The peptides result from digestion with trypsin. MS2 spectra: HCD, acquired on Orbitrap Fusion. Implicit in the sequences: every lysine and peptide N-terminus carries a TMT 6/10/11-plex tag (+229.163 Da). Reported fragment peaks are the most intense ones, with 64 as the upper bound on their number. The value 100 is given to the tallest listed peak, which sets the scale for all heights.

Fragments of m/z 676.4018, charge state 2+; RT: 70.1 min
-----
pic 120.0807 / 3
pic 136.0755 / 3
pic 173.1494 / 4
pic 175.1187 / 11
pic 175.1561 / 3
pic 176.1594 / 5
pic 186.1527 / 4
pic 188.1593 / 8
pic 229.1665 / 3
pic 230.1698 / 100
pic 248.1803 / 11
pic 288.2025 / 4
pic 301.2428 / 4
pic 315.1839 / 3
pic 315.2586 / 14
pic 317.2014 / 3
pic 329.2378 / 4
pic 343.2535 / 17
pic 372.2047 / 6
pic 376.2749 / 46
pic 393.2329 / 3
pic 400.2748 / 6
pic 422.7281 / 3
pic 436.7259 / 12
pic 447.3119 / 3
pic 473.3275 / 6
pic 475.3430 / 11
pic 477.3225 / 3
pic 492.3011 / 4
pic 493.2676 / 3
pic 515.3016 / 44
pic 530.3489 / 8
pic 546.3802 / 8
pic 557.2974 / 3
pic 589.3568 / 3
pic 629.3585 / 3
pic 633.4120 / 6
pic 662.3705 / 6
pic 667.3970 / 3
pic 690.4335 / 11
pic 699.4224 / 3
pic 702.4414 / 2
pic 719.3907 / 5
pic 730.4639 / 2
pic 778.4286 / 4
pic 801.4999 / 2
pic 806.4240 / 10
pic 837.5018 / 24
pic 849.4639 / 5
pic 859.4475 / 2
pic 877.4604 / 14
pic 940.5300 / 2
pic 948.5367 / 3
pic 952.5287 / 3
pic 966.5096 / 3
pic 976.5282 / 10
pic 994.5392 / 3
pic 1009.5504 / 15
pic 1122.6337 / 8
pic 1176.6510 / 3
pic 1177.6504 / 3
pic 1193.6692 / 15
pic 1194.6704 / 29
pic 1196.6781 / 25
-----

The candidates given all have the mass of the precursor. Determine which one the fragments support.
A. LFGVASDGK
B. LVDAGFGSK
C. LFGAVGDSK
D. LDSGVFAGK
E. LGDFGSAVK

E, that is, LGDFGSAVK. Matched ions (b and y): 4 for A, 5 for B, 4 for C, 4 for D and 16 for E.

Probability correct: 0.99
Ions assigned: y1 (376.2749); y2 (475.3430); y3 (546.3802); y4 (633.4120); y5 (690.4335); y6 (837.5018); y7 (952.5287); y8 (1009.5504); b1 (343.2535); b2 (400.2748); b3 (515.3016); b4 (662.3705); b5 (719.3907); b6 (806.4240); b7 (877.4604); b8 (976.5282); b7-H2O (859.4475); a1 (315.2586); a6 (778.4286); a7 (849.4639); a8 (948.5367); parent-H2O^2 (667.3970); imm(F) (120.0807); whole tag (230.1698)